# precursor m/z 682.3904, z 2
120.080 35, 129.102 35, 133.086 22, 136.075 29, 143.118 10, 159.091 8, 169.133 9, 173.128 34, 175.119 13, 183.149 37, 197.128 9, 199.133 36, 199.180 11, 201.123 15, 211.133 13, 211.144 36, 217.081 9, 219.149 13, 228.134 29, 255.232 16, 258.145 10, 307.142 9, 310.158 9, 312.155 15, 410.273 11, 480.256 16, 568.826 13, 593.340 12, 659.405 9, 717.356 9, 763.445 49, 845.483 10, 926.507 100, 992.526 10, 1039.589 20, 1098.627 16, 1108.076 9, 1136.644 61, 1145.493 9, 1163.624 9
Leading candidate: LNPLYGLLFASR (99%)
Elemental formula: C65H102N16O16 | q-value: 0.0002 | Protein: tRNA (32-2'-O)-methyltransferase regulator THADA (THADA, Q9VWB9) | Protein's organism: Drosophila melanogaster | Precursor neutral mass: 1362.766 Da | Stretches of unproven order: L1-N2, G6-L7, F9-S11
Marked peaks: 175.119 = y1, 480.256 = y4, 593.340 = y5, 763.445 = y7, 926.507 = y8, 1039.589 = y9, 1136.644 = y10, 568.826 = y10^2, 228.134 = b2, 183.149 = internal PL-CO, 211.144 = internal PL, 120.080 = immonium F, 136.075 = immonium Y

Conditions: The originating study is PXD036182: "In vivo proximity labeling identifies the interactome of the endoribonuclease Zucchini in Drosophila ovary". The biological source of the sample is Drosophila melanogaster. The peptides result from digestion with trypsin. Tandem mass spectra were obtained on Orbitrap Eclipse by means of HCD fragmentation.